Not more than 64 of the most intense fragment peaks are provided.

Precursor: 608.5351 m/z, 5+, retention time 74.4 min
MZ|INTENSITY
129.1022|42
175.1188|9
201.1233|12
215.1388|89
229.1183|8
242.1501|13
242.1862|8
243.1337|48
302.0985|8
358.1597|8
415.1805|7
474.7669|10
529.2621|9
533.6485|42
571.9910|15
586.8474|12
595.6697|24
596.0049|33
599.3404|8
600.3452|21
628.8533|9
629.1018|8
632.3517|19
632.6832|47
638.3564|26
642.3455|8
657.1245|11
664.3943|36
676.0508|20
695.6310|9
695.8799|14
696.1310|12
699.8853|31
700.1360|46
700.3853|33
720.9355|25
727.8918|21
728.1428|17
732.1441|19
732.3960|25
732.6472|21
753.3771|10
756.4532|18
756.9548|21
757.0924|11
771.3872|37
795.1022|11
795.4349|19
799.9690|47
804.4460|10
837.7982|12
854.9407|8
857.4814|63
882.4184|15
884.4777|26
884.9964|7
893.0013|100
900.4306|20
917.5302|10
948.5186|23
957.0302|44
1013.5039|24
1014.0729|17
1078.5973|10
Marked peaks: 175.1188 (y1); 600.3452 (y10^2+); 664.3943 (y11^2+); 720.9355 (y12^2+); 756.4532 (y13^2+); 799.9690 (y14^2+); 533.6485 (y14^3+); 857.4814 (y15^2+); 571.9910 (y15^3+); 893.0013 (y16^2+); 595.6697 (y16^3+); 957.0302 (y17^2+); 638.3564 (y17^3+); 676.0508 (y18^3+); 795.1022 (y21^3+); 837.7982 (y22^3+); 243.1337 (b2); 415.1805 (b4); 771.3872 (b7); 884.4777 (b8); 948.5186 (y17-NH3^2+); 753.3771 (b7-H2O); 215.1388 (a2); 201.1233 (internal DL-CO); 229.1183 (internal DL); 242.1501 (internal LQ); 242.1862 (internal LK); 302.0985 (internal EGD); 358.1597 (internal DLE); 596.0049 (y16^3+ iso1); 756.9548 (y13^2+ iso1); 795.4349 (y21^3+ iso1)
Suggested sequence: LEGDLKDLELQADSAIKGREEAIKQLR (0.99)
Modifications: none
Formula: C130H224N38O45
Calculated mass: 3037.6408 Da
Precursor mass error: -0.5 ppm
Explained intensity: 61%
Species: Homo sapiens
Precursor neutral mass: 3037.639 Da

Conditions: The analysed material came from Homo sapiens. Conditions of this sample: clinical group: histologically normal; time: fetal; material: gut; extract: basic reversed-phase peptide fractionation; method: basic reversed-phase fractionation, LTQ Orbitrap Elite; fraction: 11. Digest: trypsin. Fragmentation used: HCD.